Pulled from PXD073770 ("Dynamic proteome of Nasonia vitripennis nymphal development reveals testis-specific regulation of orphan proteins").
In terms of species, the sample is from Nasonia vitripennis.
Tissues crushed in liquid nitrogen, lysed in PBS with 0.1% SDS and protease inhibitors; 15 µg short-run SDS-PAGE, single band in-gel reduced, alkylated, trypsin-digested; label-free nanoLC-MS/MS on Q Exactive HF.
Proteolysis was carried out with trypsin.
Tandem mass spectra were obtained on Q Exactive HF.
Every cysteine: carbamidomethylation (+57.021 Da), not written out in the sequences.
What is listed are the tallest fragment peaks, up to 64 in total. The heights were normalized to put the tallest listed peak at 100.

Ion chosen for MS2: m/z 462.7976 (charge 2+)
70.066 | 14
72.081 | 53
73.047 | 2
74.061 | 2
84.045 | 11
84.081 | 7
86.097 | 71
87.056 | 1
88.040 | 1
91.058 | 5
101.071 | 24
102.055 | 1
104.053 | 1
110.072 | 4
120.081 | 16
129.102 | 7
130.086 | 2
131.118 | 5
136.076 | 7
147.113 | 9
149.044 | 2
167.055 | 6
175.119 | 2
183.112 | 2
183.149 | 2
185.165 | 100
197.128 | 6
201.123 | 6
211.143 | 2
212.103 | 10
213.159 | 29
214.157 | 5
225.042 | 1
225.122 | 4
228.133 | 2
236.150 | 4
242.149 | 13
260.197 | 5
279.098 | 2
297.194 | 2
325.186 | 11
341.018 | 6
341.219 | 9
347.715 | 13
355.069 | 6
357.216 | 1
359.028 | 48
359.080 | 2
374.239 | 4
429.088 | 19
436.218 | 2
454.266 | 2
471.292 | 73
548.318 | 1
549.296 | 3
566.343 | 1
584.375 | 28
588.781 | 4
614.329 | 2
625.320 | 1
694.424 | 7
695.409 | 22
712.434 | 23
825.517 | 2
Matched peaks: 185.17 a2+; 471.29 y4+; 86.10 Imm-L/I; 72.08 Imm-V; 213.16 b2+; 584.38 y5+; 101.07 Imm-Q; 712.43 y6+; 695.41 y6-NH3+; 70.07 Imm-P; 242.15 internal LQ; 84.05 Imm-Q-NH3; 325.19 internal LPN; 212.10 internal PN; 147.11 y1+; 341.22 b3+; 129.10 y1-H2O+; 84.08 Imm-K-NH3; 260.20 y2+; 236.15 y4++; 374.24 y3+; 454.27 y4-NH3+; 130.09 y1-NH3+; 228.13 internal NI; 211.14 internal LP; 183.15 internal LP-CO; 825.52 y7+; 87.06 Imm-N; 357.22 y3-NH3+
ID: VLQLPNIK
Probability: 99%
Other possibilities: none in contention
Modified residues: none | Chemical formula: C43H77N11O11 | Calculated monoisotopic mass: 923.5804 Da | Mass error: +0.3 ppm | Intensity explained: 73% | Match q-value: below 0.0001 | Protein match: glutathione transferase (A0A7M6UDH8) | Taxon: Nasonia vitripennis | Neutral mass: 923.581 Da | Order not shown by the fragments: none